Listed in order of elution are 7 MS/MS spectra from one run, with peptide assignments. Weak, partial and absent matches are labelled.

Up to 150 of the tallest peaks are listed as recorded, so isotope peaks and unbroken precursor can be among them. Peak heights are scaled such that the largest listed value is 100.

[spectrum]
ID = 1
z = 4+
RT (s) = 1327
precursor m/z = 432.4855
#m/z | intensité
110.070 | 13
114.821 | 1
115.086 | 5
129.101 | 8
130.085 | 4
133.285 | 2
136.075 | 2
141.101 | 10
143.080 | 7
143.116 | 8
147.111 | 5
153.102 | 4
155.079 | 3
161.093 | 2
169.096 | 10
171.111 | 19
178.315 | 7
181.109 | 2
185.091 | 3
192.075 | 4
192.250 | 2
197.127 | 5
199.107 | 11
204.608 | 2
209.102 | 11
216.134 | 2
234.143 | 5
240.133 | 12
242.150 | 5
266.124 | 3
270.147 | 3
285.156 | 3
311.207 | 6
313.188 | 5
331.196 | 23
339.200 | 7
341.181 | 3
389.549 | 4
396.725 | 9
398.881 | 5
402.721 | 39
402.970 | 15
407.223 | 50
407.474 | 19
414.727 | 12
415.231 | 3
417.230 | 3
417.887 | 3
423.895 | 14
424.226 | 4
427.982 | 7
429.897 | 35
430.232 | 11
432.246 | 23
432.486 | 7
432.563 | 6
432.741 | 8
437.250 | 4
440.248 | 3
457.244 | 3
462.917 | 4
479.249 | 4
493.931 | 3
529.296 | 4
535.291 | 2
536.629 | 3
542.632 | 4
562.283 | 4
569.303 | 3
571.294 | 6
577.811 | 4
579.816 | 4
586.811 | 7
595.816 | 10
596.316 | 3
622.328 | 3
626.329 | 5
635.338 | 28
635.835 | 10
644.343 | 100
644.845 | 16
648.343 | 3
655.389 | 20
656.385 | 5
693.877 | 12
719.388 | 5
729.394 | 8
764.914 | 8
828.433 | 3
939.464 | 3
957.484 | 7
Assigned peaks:
y1 +K 147.111
y2 +S 234.143
y3 +P 331.196
y5 +HT 569.303
y5 2+ 285.156
y11 2+ 595.816
y12 2+ +P 644.343
y12 3+ 429.897
y13 2+ +V 693.877
y13 3+ 462.917
y14 2+ +A 729.394
y15 2+ +A 764.914
y16 3+ +P 542.632
y16 4+ 407.223
b2 +TP 199.107
b3 +A 270.147
b4 +A 341.181
b5 +V 440.248
b12 2+ 579.816
b13 2+ +H 648.343
y1-H2O 129.101
y1-NH3 130.085
y2-H2O 216.134
y3-H2O 313.188
y11-H2O 2+ 586.811
y12-H2O 2+ 635.338
a2 171.111
a3 242.150
precursor-H2O 4+ 427.982
precursor 4+ 432.486
internal AA-CO 115.086
internal PA-CO 141.101
internal AA 143.080
internal PA 169.096
internal PS 185.091
internal VP 197.127
internal PAA 240.133
internal PAAV 339.200
internal PRPSPS 622.328
immonium H 110.070
y16 4+ isotope 407.474
y12 3+ isotope 430.232
precursor 4+ isotope 432.741
y11 2+ isotope 596.316
y12-H2O 2+ isotope 635.835
y12 2+ isotope 644.845
Peptide call: TPAAVPPRPSPSHTPSK
Assignment confidence: 99%
Elemental formula: C76H123N23O23
Mass error: -1.9 ppm
Explained intensity: 65%

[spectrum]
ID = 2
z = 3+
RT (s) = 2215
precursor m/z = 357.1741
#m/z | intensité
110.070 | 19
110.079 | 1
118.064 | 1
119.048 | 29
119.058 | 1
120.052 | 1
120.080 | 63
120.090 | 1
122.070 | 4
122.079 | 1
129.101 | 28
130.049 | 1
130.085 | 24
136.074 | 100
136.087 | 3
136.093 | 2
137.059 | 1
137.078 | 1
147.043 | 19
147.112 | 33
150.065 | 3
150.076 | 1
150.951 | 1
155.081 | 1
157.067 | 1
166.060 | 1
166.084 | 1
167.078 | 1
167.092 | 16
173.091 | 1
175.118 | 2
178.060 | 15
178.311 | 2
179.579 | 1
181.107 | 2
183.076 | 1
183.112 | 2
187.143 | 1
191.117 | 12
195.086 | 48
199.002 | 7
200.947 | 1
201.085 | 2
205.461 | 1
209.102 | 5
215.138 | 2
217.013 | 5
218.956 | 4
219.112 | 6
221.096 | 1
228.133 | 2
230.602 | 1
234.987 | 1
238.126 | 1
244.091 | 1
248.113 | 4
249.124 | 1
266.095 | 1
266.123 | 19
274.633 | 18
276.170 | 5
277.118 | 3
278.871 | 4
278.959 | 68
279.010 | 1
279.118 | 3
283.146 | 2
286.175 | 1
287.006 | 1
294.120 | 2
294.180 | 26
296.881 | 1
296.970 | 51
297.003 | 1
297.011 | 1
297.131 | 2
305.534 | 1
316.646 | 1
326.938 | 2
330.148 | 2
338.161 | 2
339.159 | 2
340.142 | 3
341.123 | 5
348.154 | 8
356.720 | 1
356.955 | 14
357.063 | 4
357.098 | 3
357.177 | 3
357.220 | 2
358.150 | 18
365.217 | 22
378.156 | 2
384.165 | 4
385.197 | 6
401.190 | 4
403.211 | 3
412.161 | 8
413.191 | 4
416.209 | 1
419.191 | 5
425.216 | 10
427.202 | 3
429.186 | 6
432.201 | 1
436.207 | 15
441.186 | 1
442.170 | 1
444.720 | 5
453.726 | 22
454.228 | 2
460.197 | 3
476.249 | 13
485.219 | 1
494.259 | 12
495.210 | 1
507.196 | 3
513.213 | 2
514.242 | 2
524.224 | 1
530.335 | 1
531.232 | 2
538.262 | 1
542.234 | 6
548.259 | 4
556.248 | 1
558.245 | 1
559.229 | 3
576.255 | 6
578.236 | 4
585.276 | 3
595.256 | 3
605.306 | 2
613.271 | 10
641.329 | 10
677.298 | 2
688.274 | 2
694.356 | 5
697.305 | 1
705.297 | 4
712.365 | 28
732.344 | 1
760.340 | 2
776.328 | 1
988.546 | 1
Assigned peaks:
y1 +K 147.112
y2 +F 294.180
y3 +A 365.217
y3 2+ 183.112
y4 +E 494.259
y5 +F 641.329
y6 +A 712.365
y6 3+ 238.126
y7 2+ +H 425.216
y8 2+ +G 453.726
b3 2+ +YGH 179.579
b4 +A 429.186
b5 +F 576.255
b6 +E 705.297
b7 +A 776.328
y1-H2O 129.101
y1-NH3 130.085
y2-H2O 276.170
y4-H2O 476.249
y6-H2O 694.356
y7-H2O 2+ 416.209
y8-H2O 2+ 444.720
b3-H2O 340.142
b5-H2O 558.245
a4 401.190
a5 548.259
a6 677.298
precursor 3+ 357.177
internal GH-CO 167.092
internal EA-CO 173.091
internal HA-CO 181.107
internal EA-H2O 183.076
internal AF-CO 191.117
internal GH 195.086
internal EA 201.085
internal HA 209.102
internal AF 219.112
internal FE-CO 249.124
internal GHA 266.123
internal FE 277.118
internal AFE 348.154
internal GHAF 413.191
internal AFEA 419.191
immonium H 110.070
immonium F 120.080
immonium Y 136.074
y8 2+ isotope 454.228
Peptide call: YGHAFEAFK
Assignment confidence: 99%
Elemental formula: C52H68N12O13
Mass error: -2.2 ppm
Explained intensity: 57%

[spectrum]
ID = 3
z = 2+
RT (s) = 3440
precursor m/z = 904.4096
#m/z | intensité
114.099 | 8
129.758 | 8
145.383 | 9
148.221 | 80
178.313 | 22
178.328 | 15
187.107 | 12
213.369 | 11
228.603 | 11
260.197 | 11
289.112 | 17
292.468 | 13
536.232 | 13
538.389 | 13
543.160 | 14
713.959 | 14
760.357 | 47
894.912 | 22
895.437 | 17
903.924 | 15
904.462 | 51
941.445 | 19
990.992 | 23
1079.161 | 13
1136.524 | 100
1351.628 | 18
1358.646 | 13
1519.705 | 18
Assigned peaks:
y2 +LK 260.197
y9 1136.524
y11 +SQ 1351.628
y13 +PA 1519.705
y13 2+ 760.357
b4 289.112
Peptide call: GSGSPASQPEQFDEMLK
Assignment confidence: 90%
Elemental formula: C76H118N20O29S
Mass error: -2.6 ppm
Explained intensity: 34%

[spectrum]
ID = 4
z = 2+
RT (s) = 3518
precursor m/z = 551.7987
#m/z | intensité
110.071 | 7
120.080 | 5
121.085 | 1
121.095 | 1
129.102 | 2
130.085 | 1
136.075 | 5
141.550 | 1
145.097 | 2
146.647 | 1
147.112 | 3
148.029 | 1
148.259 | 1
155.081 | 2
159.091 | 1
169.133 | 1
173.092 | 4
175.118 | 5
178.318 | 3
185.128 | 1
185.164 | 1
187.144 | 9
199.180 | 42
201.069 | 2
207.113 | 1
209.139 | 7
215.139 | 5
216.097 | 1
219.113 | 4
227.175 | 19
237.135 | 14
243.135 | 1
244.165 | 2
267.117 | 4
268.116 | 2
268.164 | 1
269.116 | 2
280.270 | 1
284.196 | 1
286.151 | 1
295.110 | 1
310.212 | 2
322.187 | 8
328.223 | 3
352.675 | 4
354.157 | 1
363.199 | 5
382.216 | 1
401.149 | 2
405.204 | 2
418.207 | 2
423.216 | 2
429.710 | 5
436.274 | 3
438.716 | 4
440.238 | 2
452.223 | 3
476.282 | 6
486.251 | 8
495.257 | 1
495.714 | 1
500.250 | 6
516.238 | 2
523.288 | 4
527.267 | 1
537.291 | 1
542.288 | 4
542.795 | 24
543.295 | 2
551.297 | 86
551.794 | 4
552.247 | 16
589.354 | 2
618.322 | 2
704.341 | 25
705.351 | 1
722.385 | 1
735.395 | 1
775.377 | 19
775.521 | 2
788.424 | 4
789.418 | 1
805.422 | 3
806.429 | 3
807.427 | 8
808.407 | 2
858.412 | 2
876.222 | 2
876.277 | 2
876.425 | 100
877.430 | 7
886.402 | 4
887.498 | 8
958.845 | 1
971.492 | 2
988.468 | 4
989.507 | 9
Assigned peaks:
y1 +R 175.118
y3 +ST 363.199
y4 +I 476.282
y5 +C[Nethylmaleimide] 704.341
y5 2+ 352.675
y6 +A 775.377
y7 +T 876.425
y7 2+ 438.716
y8 +L 989.507
y8 2+ 495.257
b2 +LL 227.175
b3 +T 328.223
y7-H2O 858.412
y7-H2O 2+ 429.710
y8-H2O 971.492
y8-H2O 2+ 486.251
b3-H2O 310.212
b6-H2O 722.385
a2 199.180
precursor-H2O 2+ 542.795
internal TA-CO 145.097
internal TA-H2O 155.081
internal TA 173.092
internal LT-CO 187.144
internal LT 215.139
internal TAC[Nethylmaleimide] 401.149
precursor-H2O 2+ isotope 543.295
y5 isotope 705.351
y7 isotope 877.430
Peptide call: LLTAC[Nethylmaleimide]ISTR
Assignment confidence: 99%
Elemental formula: C47H83N13O15S
Mass error: -2.2 ppm
Explained intensity: 53%

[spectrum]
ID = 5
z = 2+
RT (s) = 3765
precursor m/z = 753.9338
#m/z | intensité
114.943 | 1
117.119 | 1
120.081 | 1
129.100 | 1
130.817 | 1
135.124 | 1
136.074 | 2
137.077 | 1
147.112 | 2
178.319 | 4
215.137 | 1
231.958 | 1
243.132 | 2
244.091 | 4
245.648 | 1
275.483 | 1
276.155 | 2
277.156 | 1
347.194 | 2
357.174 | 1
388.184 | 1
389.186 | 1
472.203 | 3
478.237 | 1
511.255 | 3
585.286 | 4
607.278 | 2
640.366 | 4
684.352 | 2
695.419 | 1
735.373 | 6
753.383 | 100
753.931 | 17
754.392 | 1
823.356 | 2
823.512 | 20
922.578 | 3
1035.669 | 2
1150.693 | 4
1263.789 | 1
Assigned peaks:
y1 +K 147.112
y8 823.512
y9 +V 922.578
y10 +L 1035.669
y11 +D 1150.693
y12 +L 1263.789
b2 +DQ 244.091
b3 +L 357.174
b4 +D 472.203
b5 +L 585.286
b6 +V 684.352
y1-H2O 129.100
precursor 2+ 753.931
Peptide call: DQLDLVPLARPAAK
Assignment confidence: 90%
Elemental formula: C67H115N19O20
Mass error: -2.3 ppm
Explained intensity: 31%

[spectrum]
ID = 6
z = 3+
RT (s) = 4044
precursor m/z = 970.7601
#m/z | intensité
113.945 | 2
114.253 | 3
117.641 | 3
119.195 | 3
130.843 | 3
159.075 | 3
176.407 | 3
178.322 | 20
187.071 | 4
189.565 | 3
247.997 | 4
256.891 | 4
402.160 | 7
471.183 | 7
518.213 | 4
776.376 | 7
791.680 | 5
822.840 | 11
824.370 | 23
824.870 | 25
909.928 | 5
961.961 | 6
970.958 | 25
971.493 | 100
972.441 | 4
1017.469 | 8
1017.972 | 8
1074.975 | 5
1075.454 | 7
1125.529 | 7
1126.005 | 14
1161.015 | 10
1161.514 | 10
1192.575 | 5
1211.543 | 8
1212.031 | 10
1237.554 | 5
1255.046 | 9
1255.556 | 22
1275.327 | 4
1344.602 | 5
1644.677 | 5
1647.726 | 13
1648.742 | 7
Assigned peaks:
y7 776.376
y11 1192.575
y15 1647.726
y15 2+ 824.370
y19 2+ 1017.469
y20 2+ +D 1074.975
y22 2+ +AT 1161.015
y23 2+ +T 1211.543
y24 2+ +S 1255.046
b2 +DA 187.071
b4 +NT 402.160
b5-H2O 471.183
a2 159.075
y15 2+ isotope 824.870
y19 2+ isotope 1017.972
y22 2+ isotope 1161.514
y24 2+ isotope 1255.556
y15 isotope 1648.742
Peptide call: DANTSTATDSEGIPDGWMGLDAGEESRK
Assignment confidence: 90%
Elemental formula: C118H184N34O50S
Mass error: -1.3 ppm
Explained intensity: 41%

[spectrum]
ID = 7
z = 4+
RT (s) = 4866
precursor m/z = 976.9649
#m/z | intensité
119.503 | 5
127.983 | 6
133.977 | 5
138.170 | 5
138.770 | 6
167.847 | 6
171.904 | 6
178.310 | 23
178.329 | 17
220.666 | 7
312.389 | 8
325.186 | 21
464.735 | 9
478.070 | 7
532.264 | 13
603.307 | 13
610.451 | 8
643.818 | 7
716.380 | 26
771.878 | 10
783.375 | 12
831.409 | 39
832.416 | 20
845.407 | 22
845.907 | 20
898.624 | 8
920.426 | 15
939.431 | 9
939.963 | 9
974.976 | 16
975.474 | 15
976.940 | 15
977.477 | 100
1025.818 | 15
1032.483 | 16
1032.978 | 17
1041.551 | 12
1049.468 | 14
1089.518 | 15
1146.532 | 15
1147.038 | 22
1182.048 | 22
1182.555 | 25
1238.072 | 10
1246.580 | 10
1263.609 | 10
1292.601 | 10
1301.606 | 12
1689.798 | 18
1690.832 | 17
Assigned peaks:
y6 783.375
y7 +H 920.426
y8 +E 1049.468
y10 +TI 1263.609
y14 1689.798
y14 2+ 845.407
y16 2+ +ST 939.431
y17 2+ +A 974.976
y18 2+ +D 1032.483
y20 2+ +DL 1146.532
y21 2+ +A 1182.048
b5 532.264
b6 +A 603.307
b7 +L 716.380
b8 +D 831.409
b9 2+ +P 464.735
b10 +L 1041.551
b12 2+ +NM 643.818
b14 2+ +QQ 771.878
y10-NH3 1246.580
y23-NH3 2+ 1301.606
internal PLN 325.186
b8 isotope 832.416
y14 2+ isotope 845.907
y17 2+ isotope 975.474
y18 2+ isotope 1032.978
y20 2+ isotope 1147.038
y21 2+ isotope 1182.555
Peptide call: GH[Oxidation]HIAALDPLNMQQADLDASTPSELTIEHYGWTEK
Assignment confidence: 50%
Other contenders: GHH[Oxidation]IAALDPLNMQQADLDASTPSELTIEHYGWTEK (50%)
These differ only in where the modification sits.

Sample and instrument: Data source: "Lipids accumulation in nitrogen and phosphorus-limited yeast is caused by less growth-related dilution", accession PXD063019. Organisms in this study: Yarrowia lipolytica and Rhodotorula toruloides. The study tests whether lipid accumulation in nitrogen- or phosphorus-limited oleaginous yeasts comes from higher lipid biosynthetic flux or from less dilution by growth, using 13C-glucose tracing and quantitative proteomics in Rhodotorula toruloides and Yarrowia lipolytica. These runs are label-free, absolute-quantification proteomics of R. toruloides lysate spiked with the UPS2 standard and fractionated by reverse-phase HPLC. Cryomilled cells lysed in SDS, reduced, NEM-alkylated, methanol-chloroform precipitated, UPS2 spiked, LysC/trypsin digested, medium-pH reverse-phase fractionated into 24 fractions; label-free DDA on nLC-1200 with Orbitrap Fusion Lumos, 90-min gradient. Experimental condition: strain: IFO0880; material: cells; method: label-free data-dependent acquisition, Orbitrap Fusion Lumos. The peptides come from proteins digested with trypsin. Fragmentation technique: HCD.